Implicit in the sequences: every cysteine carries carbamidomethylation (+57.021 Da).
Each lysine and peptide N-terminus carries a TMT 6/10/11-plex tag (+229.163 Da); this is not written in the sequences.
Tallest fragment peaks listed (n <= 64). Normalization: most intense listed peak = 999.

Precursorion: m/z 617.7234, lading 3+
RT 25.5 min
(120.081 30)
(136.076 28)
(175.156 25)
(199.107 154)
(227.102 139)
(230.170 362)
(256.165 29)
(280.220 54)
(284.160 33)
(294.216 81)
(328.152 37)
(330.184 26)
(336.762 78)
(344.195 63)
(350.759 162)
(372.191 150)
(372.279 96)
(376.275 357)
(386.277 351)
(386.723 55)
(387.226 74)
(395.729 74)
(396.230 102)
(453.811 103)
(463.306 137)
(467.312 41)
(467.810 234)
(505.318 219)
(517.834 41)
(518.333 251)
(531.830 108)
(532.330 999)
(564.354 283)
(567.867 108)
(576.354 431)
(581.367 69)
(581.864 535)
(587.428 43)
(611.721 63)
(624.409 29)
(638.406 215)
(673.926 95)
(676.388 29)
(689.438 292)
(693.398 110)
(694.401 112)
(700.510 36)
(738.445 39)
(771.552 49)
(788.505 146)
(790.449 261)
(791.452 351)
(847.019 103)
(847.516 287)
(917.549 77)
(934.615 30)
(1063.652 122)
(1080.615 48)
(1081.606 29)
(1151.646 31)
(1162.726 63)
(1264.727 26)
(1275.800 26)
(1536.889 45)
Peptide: KLAYEVLAEK [very high]
PTMs: only the fixed ones; Monoisotopic mass: 1850.1486 Da; Error: -0.1 ppm; From protein: Non-SMC condensin I complex subunit G (NCAPG, A0A1D5PE93); Taxon: Gallus gallus; Observed mass: 1850.148 Da; Order not fixed by the main ion series: none
Matched peaks:
136.076: immonium Y
230.170: intact tag
294.216: b1^2
350.759: b2^2
376.275: y1
386.277: b3^2
467.810: b4^2
505.318: y2
532.330: b5^2
576.354: y3
581.864: b6^2
587.428: b1
611.721: prec-18^3
638.406: b7^2
673.926: b8^2
689.438: y4
700.510: b2
738.445: b9^2
771.552: b3
788.505: y5
917.549: y6
934.615: b4
1063.652: b5
1080.615: y7
1151.646: y8
1162.726: b6
1264.727: y9
1275.800: b7

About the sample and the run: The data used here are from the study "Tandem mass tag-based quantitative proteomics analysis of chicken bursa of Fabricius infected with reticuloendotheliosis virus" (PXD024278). This sample is of Gallus gallus origin. The peptides come from proteins digested with trypsin. The instrument was Q Exactive Plus, and the fragmentation method was HCD.